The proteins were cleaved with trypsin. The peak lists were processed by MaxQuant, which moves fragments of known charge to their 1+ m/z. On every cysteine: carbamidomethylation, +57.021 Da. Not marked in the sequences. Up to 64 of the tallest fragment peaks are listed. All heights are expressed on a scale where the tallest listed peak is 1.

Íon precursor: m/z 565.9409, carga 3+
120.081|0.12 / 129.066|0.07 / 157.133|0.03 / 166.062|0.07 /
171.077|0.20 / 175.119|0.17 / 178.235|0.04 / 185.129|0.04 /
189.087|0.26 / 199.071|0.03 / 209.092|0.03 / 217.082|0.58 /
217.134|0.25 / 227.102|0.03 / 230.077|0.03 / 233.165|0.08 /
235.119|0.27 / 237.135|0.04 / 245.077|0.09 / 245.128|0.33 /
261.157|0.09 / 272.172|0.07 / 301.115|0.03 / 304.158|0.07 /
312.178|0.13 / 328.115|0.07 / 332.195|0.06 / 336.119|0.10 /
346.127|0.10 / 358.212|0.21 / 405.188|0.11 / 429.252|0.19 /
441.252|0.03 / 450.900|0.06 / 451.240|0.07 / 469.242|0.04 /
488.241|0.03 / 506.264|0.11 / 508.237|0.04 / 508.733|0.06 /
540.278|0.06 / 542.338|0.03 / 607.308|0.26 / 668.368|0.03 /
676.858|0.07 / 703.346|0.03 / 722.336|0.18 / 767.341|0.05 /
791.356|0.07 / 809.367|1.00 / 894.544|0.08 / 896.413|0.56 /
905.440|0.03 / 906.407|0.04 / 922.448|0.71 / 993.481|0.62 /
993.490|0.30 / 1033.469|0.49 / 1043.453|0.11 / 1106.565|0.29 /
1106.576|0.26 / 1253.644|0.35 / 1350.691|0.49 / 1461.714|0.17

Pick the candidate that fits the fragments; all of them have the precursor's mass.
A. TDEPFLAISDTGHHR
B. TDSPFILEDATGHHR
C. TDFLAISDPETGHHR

A.

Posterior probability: 99%
Annotated peaks:
ion	m/z
y1 +R	175.119
y2 +H	312.178
y4 +GH	506.264
y5 +T	607.308
y5^2	304.158
y6 +D	722.336
y7 +S	809.367
y7^2	405.188
y8 +I	922.448
y9 +A	993.490
y10 +L	1106.565
y11 +F	1253.644
y12 +P	1350.691
y12^3	450.900
b2 +TD	217.082
b3 +E	346.127
y7-H2O	791.356
y9-H2O^2	488.241
y13-H2O	1461.714
b2-H2O	199.071
b3-H2O	328.115
a2	189.087
internal LA-CO	157.133
internal LA	185.129
internal EP-H2O	209.092
internal PF-CO	217.134
internal EP	227.102
internal DE	245.077
internal PF	245.128
internal FLA	332.195
internal PFL	358.212
internal PFLA	429.252
internal PFLAI	542.338
immonium F	120.081